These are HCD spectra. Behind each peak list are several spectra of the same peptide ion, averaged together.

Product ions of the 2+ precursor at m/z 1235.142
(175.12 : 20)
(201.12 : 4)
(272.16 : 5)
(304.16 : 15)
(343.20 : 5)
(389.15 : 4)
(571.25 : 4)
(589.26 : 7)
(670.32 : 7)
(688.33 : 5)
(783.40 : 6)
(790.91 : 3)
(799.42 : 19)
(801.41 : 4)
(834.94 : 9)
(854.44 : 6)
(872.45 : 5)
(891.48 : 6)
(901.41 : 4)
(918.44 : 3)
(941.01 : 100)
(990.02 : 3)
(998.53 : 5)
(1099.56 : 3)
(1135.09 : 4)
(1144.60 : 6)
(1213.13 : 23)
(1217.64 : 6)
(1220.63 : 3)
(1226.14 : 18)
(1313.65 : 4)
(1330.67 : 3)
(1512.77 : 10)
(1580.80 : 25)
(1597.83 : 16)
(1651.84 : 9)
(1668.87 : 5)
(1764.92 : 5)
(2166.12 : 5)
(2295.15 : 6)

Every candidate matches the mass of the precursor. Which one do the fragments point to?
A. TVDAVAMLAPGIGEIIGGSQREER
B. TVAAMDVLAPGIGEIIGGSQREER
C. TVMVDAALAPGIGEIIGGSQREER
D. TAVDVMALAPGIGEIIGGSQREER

Selected: B, TVAAMDVLAPGIGEIIGGSQREER.

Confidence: 99%
What each peak is:
y18(2+)	941.01
y15-NH3	1580.80
y1	175.12
y15(2+)	799.42
precursor-H2O(2+)	1226.14
y15	1597.83
y2	304.16
y16-NH3	1651.84
y16(2+)	834.94
b6	589.26
b7-H2O	670.32
y10	1144.60
b23	2295.15
b8-H2O	783.40
b9-H2O	854.44
y17(2+)	891.48
b22	2166.12
b4	343.20
b7	688.33
y16	1668.87
b3	272.16
y17-NH3	1764.92
b9	872.45
y19(2+)	998.53
b2	201.12
y12-NH3	1313.65
b6-H2O	571.25
b8	801.41
y8-NH3	901.41
int AAMD	389.15
y22(2+)	1135.09
y12	1330.67
y8	918.44
y19-NH3(2+)	990.02
y21(2+)	1099.56
y15-NH3(2+)	790.91